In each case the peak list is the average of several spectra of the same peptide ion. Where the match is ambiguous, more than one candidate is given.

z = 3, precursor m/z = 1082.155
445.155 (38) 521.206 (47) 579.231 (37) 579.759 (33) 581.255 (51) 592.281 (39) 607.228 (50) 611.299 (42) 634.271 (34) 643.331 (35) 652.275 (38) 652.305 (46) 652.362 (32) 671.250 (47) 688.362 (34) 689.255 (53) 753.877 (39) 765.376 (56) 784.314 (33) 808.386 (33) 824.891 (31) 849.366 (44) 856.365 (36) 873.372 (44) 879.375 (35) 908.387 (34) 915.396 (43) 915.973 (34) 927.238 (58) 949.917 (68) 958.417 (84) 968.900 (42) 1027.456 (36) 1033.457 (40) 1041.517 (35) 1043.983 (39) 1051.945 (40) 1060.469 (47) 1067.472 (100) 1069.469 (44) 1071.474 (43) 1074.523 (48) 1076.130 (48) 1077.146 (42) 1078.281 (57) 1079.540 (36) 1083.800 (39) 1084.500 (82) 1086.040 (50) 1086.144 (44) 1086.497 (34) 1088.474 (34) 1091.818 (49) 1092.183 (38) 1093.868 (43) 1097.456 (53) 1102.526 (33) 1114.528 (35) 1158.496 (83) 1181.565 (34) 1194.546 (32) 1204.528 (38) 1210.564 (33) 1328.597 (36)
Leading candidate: EVEDSELADVAAVSAGN(+0.98)NYEIGNMIAEAM(+15.99)SK - 45% or EVEDSELADVAAVSAGNN(+0.98)YEIGNMIAEAM(+15.99)SK - 40%
Explained peaks (first sequence):
1067.472  y_10
1158.496  b_11
949.917  y_18-H2O++
765.376  y_7
689.255  b_6
581.255  y_5
1076.130  prec-H2O+++
671.250  b_6-H2O
652.305  y_6
1069.469  b_10-H2O
873.372  b_8
915.396  y_17++
1043.983  y_20++
1328.597  b_13
879.375  y_8-NH3
634.271  y_6-H2O
784.314  b_7-H2O

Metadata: The origin of the sample is Zea mays. Precursors were fragmented using CID.